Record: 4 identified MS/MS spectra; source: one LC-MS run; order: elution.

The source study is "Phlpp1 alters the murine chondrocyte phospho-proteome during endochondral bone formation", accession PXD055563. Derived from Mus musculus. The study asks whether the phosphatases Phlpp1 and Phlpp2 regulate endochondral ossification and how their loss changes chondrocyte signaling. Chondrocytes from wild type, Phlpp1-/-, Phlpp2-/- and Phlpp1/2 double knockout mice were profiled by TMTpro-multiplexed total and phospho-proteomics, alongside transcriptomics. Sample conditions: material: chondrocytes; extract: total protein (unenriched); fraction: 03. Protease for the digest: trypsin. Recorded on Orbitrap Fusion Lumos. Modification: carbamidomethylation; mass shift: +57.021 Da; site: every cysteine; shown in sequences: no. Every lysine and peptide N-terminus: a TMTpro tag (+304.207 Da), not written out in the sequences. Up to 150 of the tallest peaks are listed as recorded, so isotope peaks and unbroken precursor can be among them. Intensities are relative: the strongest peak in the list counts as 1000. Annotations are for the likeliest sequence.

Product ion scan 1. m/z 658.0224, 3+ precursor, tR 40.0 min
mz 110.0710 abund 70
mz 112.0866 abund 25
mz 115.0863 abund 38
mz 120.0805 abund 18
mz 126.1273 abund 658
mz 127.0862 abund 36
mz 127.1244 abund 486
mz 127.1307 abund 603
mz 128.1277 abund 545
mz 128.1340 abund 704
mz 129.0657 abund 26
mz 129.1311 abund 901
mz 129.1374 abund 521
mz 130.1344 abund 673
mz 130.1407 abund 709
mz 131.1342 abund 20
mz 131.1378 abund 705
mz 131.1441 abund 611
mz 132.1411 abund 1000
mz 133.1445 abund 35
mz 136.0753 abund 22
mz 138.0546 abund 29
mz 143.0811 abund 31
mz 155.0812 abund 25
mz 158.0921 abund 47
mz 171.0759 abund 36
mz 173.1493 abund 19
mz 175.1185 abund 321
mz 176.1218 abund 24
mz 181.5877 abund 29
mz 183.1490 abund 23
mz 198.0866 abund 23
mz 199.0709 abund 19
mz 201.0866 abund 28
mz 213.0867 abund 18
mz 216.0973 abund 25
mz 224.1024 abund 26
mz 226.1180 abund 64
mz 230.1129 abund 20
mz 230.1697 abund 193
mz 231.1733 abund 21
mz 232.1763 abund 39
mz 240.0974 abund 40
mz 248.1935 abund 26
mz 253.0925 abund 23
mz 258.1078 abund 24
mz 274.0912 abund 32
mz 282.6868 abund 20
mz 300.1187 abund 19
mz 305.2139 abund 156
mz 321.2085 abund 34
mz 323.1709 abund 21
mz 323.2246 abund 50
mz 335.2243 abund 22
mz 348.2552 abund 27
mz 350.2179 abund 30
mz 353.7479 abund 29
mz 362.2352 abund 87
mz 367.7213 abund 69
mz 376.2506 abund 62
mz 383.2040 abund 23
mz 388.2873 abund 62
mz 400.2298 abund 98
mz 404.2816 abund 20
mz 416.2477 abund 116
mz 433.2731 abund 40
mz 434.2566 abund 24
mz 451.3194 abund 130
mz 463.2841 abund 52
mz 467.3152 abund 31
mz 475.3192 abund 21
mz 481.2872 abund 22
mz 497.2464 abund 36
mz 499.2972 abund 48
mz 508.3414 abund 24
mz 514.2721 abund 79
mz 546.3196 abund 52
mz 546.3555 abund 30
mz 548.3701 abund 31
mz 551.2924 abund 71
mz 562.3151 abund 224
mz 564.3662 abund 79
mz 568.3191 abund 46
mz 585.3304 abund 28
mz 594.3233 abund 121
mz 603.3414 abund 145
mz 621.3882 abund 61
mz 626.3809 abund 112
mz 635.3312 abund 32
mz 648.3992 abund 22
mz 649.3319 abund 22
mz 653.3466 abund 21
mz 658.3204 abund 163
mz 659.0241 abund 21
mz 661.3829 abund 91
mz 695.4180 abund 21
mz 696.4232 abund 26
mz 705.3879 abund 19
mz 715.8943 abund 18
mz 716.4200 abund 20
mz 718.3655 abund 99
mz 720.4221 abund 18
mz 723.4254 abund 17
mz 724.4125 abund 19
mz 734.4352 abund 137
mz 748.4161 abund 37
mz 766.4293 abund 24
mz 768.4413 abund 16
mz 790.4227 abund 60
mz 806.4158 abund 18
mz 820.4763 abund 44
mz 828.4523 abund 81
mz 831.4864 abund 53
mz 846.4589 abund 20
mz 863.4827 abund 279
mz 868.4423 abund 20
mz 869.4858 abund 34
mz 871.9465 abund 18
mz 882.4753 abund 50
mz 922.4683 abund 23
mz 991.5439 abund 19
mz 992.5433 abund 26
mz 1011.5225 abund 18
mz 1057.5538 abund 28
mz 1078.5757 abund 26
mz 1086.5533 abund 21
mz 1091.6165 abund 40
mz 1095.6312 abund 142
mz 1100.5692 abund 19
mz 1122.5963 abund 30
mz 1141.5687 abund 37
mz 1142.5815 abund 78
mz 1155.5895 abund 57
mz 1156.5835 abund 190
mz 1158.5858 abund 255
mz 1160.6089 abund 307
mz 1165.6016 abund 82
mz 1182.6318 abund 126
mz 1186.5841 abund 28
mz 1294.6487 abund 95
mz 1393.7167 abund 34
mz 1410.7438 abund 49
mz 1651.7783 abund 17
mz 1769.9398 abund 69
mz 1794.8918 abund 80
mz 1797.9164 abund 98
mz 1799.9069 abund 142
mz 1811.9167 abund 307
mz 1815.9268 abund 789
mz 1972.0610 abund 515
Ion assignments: 175.1185 is y1 +R | 400.2298 is y3 +PQ | 514.2721 is y4 +N | 1182.6318 is y10 | 1410.7438 is y12 +VE | 362.2352 is b1 +G | 433.2731 is b2 +A | 562.3151 is b3 +E | 661.3829 is b4 +V | 790.4227 is b5 +E | 158.0921 is y1-NH3 | 383.2040 is y3-NH3 | 497.2464 is y4-NH3 | 653.3466 is y5-NH3 | 766.4293 is y6-NH3 | 863.4827 is y7-NH3 | 991.5439 is y8-NH3 | 1078.5757 is y9-NH3 | 1165.6016 is y10-NH3 | 1294.6487 is y11-NH3 | 1393.7167 is y12-NH3 | 1972.0610 is parent | 481.2872 is PLRN internal | 112.0866 is imm(R-NH3) | 305.2139 is whole tag | 126.1273 is tag reporter | 127.1244 is tag reporter | 127.1307 is tag reporter | 128.1277 is tag reporter | 128.1340 is tag reporter | 129.1311 is tag reporter | 129.1374 is tag reporter | 130.1344 is tag reporter | 130.1407 is tag reporter | 131.1342 is tag reporter | 131.1378 is tag reporter | 131.1441 is tag reporter | 132.1411 is tag reporter | 133.1445 is tag reporter | 176.1218 is y1 M+1
Putative peptide: GAEVESSQPLRNPQR (high, 99%)
Monoisotopic mass: 1971.0458 Da | Precursor error: -0.2 ppm | Share of listed intensity explained: 62% | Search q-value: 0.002

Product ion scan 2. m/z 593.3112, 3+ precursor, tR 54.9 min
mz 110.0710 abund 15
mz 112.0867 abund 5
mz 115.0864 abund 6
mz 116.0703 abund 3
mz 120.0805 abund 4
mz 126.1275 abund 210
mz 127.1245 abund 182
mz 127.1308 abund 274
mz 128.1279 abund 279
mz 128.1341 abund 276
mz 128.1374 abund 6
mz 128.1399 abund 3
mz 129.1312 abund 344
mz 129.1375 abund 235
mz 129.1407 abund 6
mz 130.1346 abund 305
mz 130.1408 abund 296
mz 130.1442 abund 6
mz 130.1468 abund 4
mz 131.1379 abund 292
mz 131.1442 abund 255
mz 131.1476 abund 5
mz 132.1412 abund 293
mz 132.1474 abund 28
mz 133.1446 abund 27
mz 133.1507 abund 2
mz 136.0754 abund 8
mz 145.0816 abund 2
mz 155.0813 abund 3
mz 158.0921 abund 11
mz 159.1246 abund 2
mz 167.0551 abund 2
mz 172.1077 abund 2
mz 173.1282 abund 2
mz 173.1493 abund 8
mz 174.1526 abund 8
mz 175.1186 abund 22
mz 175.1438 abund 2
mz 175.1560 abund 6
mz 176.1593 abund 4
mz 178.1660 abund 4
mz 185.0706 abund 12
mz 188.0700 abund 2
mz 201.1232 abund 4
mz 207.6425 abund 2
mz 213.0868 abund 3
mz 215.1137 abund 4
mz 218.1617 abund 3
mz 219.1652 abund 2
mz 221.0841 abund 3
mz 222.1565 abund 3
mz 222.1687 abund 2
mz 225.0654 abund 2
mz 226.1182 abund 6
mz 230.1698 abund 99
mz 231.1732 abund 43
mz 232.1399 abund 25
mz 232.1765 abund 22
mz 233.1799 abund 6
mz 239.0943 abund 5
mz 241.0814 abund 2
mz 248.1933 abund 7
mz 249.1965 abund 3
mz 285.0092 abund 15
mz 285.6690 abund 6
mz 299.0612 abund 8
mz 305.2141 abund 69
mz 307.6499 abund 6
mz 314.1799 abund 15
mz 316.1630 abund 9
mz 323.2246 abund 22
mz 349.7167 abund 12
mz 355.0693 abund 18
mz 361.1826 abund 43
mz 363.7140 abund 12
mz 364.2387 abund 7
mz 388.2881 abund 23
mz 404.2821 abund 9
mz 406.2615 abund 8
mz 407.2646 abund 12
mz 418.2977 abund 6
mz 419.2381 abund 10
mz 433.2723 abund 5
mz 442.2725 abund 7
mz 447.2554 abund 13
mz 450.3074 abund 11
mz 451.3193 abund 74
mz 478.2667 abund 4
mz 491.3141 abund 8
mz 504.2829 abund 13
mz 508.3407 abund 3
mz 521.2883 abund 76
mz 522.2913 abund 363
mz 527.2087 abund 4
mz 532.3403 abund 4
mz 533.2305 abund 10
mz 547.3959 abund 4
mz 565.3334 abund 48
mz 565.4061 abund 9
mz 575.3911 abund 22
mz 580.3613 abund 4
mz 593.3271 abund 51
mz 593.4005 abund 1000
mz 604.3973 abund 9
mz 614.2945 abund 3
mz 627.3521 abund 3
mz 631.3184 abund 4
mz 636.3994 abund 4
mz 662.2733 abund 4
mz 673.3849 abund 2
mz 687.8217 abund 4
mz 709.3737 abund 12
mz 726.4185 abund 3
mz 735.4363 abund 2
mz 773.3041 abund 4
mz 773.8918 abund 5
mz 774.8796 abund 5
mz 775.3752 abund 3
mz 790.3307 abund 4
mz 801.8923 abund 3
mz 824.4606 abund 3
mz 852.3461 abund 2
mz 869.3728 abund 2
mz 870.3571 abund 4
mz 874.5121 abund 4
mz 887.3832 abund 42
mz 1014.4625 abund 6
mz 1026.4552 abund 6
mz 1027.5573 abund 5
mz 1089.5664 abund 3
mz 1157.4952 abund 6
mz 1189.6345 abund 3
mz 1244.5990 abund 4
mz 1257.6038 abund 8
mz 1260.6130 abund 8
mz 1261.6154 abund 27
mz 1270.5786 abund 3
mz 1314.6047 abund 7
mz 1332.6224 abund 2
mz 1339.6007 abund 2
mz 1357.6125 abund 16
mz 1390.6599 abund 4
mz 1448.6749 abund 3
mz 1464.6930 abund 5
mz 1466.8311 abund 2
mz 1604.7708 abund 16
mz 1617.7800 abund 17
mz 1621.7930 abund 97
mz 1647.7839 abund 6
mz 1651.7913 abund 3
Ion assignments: 175.1186 is y1 +R | 232.1399 is y2 +G | 361.1826 is y3 +E | 533.2305 is y5 +GD | 662.2733 is y6 +E | 790.3307 is y7 +Q | 887.3832 is y8 +P | 687.8217 is y12²⁺ | 404.2821 is b1 +V | 491.3141 is b2 +S | 604.3973 is b3 +L | 735.4363 is b4 +M | 709.3737 is b10²⁺ | 773.8918 is b11²⁺ +E | 158.0921 is y1-NH3 | 215.1137 is y2-NH3 | 773.3041 is y7-NH3 | 869.3728 is y8-H2O | 870.3571 is y8-NH3 | 1026.4552 is y9-NH3 | 1157.4952 is y10-NH3 | 1270.5786 is y11-NH3 | 1357.6125 is y12-NH3 | 874.5121 is b5-NH3 | 112.0867 is imm(R-NH3) | 305.2141 is whole tag | 126.1275 is tag reporter | 127.1245 is tag reporter | 127.1308 is tag reporter | 128.1279 is tag reporter | 128.1341 is tag reporter | 128.1374 is tag reporter | 128.1399 is tag reporter | 129.1312 is tag reporter | 129.1375 is tag reporter | 129.1407 is tag reporter | 130.1346 is tag reporter | 130.1408 is tag reporter | 130.1442 is tag reporter | 130.1468 is tag reporter | 131.1379 is tag reporter | 131.1442 is tag reporter | 131.1476 is tag reporter | 132.1412 is tag reporter | 132.1474 is tag reporter | 133.1446 is tag reporter | 133.1507 is tag reporter
Putative peptide: VSLMRPQEGDEGR (high, 99%)
Monoisotopic mass: 1776.9113 Da | Precursor error: +0.3 ppm | Share of listed intensity explained: 60% | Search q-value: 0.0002

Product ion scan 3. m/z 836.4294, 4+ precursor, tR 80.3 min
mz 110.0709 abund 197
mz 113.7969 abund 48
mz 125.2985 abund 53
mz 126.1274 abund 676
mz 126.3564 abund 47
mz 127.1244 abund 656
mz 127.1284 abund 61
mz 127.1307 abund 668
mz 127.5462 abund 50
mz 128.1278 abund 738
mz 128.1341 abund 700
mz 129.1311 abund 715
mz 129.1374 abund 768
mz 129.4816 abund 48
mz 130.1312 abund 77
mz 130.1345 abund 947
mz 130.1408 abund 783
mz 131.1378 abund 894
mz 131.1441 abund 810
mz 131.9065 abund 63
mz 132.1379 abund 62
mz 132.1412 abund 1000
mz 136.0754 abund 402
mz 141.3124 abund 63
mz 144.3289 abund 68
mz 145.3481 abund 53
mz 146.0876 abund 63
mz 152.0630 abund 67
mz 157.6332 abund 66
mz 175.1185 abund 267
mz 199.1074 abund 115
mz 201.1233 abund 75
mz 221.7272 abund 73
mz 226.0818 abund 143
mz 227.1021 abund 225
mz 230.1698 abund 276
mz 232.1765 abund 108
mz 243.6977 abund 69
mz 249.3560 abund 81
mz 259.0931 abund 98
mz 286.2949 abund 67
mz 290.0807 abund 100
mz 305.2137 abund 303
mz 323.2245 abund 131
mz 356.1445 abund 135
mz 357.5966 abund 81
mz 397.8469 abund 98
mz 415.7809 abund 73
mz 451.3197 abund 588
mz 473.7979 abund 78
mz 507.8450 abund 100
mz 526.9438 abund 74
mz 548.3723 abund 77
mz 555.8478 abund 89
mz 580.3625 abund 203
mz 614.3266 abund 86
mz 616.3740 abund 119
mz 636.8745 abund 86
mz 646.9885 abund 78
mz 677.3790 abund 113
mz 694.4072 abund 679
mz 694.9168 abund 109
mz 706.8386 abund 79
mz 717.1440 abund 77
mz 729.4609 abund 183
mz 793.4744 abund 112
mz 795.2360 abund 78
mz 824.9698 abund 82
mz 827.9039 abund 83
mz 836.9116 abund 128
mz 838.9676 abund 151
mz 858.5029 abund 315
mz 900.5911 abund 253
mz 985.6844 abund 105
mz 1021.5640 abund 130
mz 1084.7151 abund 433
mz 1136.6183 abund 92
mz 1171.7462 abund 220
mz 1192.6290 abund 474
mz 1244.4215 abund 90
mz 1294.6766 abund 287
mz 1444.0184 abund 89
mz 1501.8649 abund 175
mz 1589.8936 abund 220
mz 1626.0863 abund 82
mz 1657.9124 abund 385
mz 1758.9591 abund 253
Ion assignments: 451.3197 is y1 +K | 580.3625 is y2 +E | 694.4072 is y3 +N | 793.4744 is y4 +V | 323.2245 is b3²⁺ +RLA | 900.5911 is b6 +ALA | 1084.7151 is b8 +LA | 1171.7462 is b9 +S | 1501.8649 is b12 +SEN | 677.3790 is y3-NH3 | 1657.9124 is b14-H2O | 1758.9591 is b15-H2O | 356.1445 is PEE internal | 305.2137 is whole tag | 126.1274 is tag reporter | 127.1244 is tag reporter | 127.1284 is tag reporter | 127.1307 is tag reporter | 128.1278 is tag reporter | 128.1341 is tag reporter | 129.1311 is tag reporter | 129.1374 is tag reporter | 130.1312 is tag reporter | 130.1345 is tag reporter | 130.1408 is tag reporter | 131.1378 is tag reporter | 131.1441 is tag reporter | 132.1379 is tag reporter | 132.1412 is tag reporter
Putative peptide: RLAALALASSENSSTPEECEEVNEK (fairly high, 90%)
Monoisotopic mass: 3341.6906 Da | Precursor error: -0.6 ppm | Share of listed intensity explained: 66% | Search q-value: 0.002

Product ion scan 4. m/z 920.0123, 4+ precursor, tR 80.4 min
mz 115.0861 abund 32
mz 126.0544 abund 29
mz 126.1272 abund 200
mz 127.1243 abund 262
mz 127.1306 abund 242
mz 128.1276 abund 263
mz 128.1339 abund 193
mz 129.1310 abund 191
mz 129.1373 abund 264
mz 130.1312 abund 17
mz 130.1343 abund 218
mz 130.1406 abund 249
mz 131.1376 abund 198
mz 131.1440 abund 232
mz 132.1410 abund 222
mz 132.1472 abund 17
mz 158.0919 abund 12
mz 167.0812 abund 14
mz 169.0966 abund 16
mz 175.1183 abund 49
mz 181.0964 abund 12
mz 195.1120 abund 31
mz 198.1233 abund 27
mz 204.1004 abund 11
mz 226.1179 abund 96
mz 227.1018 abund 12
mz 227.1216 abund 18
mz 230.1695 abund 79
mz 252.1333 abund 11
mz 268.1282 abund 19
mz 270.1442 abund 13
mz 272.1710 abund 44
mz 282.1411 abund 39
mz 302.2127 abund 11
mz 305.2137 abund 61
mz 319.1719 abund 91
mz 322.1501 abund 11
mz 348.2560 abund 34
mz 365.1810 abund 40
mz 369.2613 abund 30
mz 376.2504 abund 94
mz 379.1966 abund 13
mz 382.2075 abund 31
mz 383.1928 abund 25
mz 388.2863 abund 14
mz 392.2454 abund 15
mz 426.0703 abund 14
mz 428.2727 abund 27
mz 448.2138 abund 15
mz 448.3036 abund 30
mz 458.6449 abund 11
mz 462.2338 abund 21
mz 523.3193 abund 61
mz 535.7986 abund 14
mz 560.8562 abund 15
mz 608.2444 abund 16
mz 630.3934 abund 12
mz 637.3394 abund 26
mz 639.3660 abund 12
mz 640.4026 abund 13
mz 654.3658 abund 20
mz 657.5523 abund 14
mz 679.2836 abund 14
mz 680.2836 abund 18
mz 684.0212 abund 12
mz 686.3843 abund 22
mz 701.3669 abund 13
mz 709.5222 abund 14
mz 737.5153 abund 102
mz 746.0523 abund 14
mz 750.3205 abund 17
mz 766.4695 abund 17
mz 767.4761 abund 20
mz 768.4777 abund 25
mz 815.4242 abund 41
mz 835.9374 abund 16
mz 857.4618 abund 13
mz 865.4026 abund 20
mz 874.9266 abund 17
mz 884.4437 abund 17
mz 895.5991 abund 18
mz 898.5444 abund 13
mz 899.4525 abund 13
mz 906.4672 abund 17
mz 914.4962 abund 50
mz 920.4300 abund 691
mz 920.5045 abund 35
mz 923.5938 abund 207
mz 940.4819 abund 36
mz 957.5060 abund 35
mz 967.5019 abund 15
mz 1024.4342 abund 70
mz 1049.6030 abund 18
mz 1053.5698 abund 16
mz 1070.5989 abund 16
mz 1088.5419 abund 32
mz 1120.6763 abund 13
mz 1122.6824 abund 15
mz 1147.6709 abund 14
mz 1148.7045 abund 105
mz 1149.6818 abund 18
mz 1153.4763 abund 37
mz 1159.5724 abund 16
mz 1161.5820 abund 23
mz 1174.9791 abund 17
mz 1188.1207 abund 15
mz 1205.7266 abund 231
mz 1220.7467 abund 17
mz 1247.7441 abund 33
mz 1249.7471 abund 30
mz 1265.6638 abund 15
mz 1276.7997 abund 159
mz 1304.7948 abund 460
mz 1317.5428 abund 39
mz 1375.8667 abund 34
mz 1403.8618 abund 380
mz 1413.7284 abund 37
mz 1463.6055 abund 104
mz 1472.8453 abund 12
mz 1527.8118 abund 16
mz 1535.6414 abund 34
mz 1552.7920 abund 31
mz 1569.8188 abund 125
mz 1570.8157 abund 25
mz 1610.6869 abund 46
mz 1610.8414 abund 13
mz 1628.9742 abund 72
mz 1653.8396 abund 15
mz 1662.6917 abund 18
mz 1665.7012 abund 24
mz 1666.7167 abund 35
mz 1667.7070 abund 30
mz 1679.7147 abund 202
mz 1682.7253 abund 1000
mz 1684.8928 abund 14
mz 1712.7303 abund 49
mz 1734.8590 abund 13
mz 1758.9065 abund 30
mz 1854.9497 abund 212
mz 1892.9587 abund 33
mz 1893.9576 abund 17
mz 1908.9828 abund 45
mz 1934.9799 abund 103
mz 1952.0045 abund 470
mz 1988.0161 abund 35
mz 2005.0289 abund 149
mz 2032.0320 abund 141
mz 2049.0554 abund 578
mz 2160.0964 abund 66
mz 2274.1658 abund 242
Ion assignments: 175.1183 is y1 +R | 272.1710 is y2 +P | 428.2727 is y3 +R | 654.3658 is y5 +PE | 957.5060 is y8 +TTT | 1070.5989 is y9 +I | 535.7986 is y9²⁺ | 701.3669 is y12²⁺ +TTE | 1569.8188 is y14 +PA | 835.9374 is y15²⁺ +T | 1854.9497 is y17 +PS | 1952.0045 is y18 +P | 2049.0554 is y19 +P | 2274.1658 is y21 +PQ | 737.5153 is b1 +K | 369.2613 is b1²⁺ | 923.5938 is b2 +W | 1148.7045 is b4 +PQ | 1205.7266 is b5 +G | 1304.7948 is b6 +V | 1403.8618 is b7 +V | 1628.9742 is b9 +PQ | 158.0919 is y1-NH3 | 637.3394 is y5-NH3 | 319.1719 is y5-NH3²⁺ | 940.4819 is y8-NH3 | 1053.5698 is y9-NH3 | 1552.7920 is y14-NH3 | 1653.8396 is y15-NH3 | 1934.9799 is y18-NH3 | 967.5019 is y18-H2O²⁺ | 2032.0320 is y19-NH3 | 2160.0964 is y20-NH3 | 709.5222 is a1 | 895.5991 is a2 | 1276.7997 is a6 | 1375.8667 is a7 | 169.0966 is PA internal | 195.1120 is PP internal | 198.1233 is PQ-CO internal | 226.1179 is PQ internal | 227.1018 is PE internal | 252.1333 is TPA-H2O internal | 270.1442 is TPA internal | 379.1966 is PPPS internal | 382.2075 is PQGV internal | 383.1928 is PPST internal | 305.2137 is whole tag | 126.1272 is tag reporter | 127.1243 is tag reporter | 127.1306 is tag reporter | 128.1276 is tag reporter | 128.1339 is tag reporter | 129.1310 is tag reporter | 129.1373 is tag reporter | 130.1312 is tag reporter | 130.1343 is tag reporter | 130.1406 is tag reporter | 131.1376 is tag reporter | 131.1440 is tag reporter | 132.1410 is tag reporter | 132.1472 is tag reporter | 227.1216 is PQ internal M+1 | 1570.8157 is y14 M+1
Putative peptide: KWPQGVVPQPPPSTPATTEITTTPERPR (high, 99%)
Monoisotopic mass: 3676.0234 Da | Precursor error: -0.9 ppm | Share of listed intensity explained: 64% | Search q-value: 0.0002
Likely interfering peptide: AFYECLAACEGSR, charge 2, m/z 919.43; its peaks: 448.2138 is y4 | 523.3193 is b2 | 608.2444 is y5 | 679.2836 is y6 | 686.3843 is b3 | 750.3205 is y7 | 815.4242 is b4 | 1088.5419 is b6 | 1159.5724 is b7